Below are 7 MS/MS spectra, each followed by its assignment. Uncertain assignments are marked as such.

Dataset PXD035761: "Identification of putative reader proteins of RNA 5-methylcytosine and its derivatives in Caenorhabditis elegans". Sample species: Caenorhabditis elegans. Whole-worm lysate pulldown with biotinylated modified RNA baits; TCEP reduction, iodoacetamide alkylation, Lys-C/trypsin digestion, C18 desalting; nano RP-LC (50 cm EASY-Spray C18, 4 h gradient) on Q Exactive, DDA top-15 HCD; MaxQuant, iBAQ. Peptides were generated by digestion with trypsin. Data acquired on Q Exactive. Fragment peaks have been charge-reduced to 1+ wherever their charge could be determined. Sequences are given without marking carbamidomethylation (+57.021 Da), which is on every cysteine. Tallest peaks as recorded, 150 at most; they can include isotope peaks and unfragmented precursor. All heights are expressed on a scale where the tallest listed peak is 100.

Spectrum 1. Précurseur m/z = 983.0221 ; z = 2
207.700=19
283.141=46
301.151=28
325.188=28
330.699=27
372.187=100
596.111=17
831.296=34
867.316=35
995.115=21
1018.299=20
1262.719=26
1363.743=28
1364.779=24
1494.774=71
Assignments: 1363.743 y12; 1494.774 y13 +M; 301.151 b3 +ATQ; 372.187 b4 +A; 283.141 b3-H2O
Possible identities: {"ATQAVMTNSLFLDN[Deamidated]VVLK": "40%", "ATQAVMTN[Deamidated]SLFLDNVVLK": "40%"}
Positional isomers that this scan does not fully resolve.
Protein's organism: Caenorhabditis elegans

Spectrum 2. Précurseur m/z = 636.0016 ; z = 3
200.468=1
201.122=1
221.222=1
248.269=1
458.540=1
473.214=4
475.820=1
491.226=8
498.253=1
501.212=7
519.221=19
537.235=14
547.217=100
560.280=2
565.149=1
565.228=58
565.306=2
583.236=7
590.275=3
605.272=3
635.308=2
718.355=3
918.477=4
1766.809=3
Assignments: 605.272 y5; 718.355 y6 +L; 918.477 y8 +SL; 590.275 b5; 201.122 a2
Possible identities: {"IDTM[Oxidation]IVQAVSLLDDLDK isolated at M+1": "85%"}
Formula: C82H141N19O30S; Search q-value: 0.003; Protein's organism: Caenorhabditis elegans; Stretches of unproven order: I1-I5, V6-V9, S10-L11, D13-K17

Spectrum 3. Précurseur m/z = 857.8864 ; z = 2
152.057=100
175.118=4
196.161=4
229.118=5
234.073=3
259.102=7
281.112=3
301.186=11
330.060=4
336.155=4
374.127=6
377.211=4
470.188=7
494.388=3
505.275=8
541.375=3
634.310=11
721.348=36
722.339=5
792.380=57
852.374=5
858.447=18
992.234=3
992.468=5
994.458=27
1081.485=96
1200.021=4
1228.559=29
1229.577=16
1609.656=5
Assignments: 175.118 y1 +R; 377.211 y3 +TT; 505.275 y4 +Q; 634.310 y5 +E; 721.348 y6 +S; 792.380 y7 +A; 994.458 y8 +W[Oxidation]; 1081.485 y9 +S; 1228.559 y10 +F; 229.118 b2 +LD; 470.188 b5-NH3; 259.102 int SGN; 374.127 int DSGN
Possible identities: {"LDSGNFSW[Oxidation]ASEQTTR": "90%"}
Formula: C72H107N21O28; Error: -0.7 ppm; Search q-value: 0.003; Protein's organism: Caenorhabditis elegans; Stretches of unproven order: L1-D2, S3-N5

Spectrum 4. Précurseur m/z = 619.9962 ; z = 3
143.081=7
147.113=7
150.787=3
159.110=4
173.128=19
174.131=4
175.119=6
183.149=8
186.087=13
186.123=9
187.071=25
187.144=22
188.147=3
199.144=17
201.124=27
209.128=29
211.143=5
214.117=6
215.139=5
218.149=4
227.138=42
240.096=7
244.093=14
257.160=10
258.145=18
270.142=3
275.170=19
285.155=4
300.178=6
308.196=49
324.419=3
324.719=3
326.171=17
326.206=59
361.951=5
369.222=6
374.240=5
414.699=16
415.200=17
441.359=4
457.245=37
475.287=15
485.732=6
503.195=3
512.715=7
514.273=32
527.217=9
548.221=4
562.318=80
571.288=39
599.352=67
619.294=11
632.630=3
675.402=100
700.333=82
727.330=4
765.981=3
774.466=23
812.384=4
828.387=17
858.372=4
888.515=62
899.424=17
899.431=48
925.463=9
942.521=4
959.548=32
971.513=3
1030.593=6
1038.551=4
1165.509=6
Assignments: 147.113 y1 +K; 275.170 y2 +Q; 374.240 y3 +V; 475.287 y4 +T; 562.318 y5 +S; 675.402 y6 +L; 774.466 y7 +V; 888.515 y8 +N; 959.548 y9 +A; 1030.593 y10 +A; 227.138 b2 +[Delta:H(2)C(2)]-IS; 326.206 b3 +V; 457.245 b4 +M; 514.273 b5 +G; 571.288 b6 +G; 700.333 b7 +E; 828.387 b8 +Q; 899.431 b9 +A; 257.160 y2-H2O; 258.145 y2-NH3; 942.521 y9-NH3; 209.128 b2-H2O; 308.196 b3-H2O; 199.144 a2; 143.081 int AA; 173.128 int LS-CO; 186.087 int AN; 186.123 int NV-CO; 187.071 int GE; 201.124 int LS; 214.117 int NV; 244.093 int GGE; 285.155 int ANV; 174.131 int LS-CO M+1
Possible identities: {"[Delta:H(2)C(2)]-ISVMGGEQAANVLSTVQK": "90%"}
Error: +0.1 ppm; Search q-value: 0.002; Protein's organism: Caenorhabditis elegans; Stretches of unproven order: I1-S2

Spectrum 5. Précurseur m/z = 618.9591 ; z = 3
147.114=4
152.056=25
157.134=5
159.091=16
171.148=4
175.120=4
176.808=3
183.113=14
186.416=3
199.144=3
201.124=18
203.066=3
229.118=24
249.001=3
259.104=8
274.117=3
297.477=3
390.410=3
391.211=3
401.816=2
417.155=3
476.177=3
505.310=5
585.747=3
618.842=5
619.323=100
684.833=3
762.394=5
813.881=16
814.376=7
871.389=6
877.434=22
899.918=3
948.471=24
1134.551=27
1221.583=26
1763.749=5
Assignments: 147.114 y1 +K; 505.310 y4 +TTR; 877.434 y7 +S[Formyl]EQ; 948.471 y8 +A; 1134.551 y9 +W; 1221.583 y10 +S; 684.833 y11++ +F; 813.881 y14++ +SGN; 871.389 y15++ +D; 229.118 b2 +LD; 201.124 a2; 203.066 int DS; 259.104 int SGN; 274.117 int SW; 159.091 immonium W; 814.376 y14++ M+1
Possible identities: {"LDSGNFSWAS[Formyl]EQTTRK": "80%"}

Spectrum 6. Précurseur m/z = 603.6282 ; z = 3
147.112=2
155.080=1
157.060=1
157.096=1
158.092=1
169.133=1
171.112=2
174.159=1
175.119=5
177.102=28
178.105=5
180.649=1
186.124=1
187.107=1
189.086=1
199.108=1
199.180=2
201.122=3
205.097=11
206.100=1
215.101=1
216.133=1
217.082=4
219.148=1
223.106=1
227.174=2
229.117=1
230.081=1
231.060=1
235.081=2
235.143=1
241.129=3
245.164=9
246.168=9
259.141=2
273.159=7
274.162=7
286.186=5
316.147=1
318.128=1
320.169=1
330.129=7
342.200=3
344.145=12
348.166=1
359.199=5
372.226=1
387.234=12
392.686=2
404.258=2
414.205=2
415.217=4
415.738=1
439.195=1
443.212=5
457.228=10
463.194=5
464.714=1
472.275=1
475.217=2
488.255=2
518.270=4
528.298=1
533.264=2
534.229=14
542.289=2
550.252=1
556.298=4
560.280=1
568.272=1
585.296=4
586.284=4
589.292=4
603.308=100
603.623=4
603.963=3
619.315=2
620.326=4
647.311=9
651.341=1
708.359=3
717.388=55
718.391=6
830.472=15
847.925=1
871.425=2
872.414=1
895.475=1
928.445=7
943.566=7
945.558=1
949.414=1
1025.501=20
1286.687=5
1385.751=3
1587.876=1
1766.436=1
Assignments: 175.119 y1 +R; 651.341 y5; 708.359 y6 +G; 871.425 y7 +Y; 928.445 y8 +G; 1025.501 y9 +P; 235.081 b2 +HN[Ammonia-loss]; 348.166 b3 +I; 463.194 b4 +D; 534.229 b5 +A; 647.311 b6 +I; 392.686 b7++ +H; 158.092 y1-NH3; 320.169 a3; 619.315 a6; 603.623 parent+++; 603.963 parent+++ M+1
Possible identities: {"HN[Ammonia-loss]IDAIHPGYGFLSER": "70%"}

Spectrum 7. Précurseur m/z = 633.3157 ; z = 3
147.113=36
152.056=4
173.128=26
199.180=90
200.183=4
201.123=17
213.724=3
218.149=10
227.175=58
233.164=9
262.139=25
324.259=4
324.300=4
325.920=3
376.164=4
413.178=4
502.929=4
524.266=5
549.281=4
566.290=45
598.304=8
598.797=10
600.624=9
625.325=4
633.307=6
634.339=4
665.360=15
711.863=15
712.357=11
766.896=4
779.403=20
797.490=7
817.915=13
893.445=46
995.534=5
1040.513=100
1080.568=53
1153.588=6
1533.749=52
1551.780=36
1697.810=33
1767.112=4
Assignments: 147.113 y1 +K; 262.139 y2 +D; 1080.568 y9; 598.304 y10++ +N[Deamidated]; 711.863 y12++ +NL; 1697.810 y14 +M[Oxidation]Q; 201.123 b2 +VT; 1533.749 y13-NH3; 173.128 a2
Possible identities: {"VTM[Oxidation]QNLN[Deamidated]DRLASYLDK": "85%"}
Formula: C80H132N22O29S; Error: +0.1 ppm; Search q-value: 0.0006; Stretches of unproven order: V1-T2, M3-Q4, N5-L6, D8-L14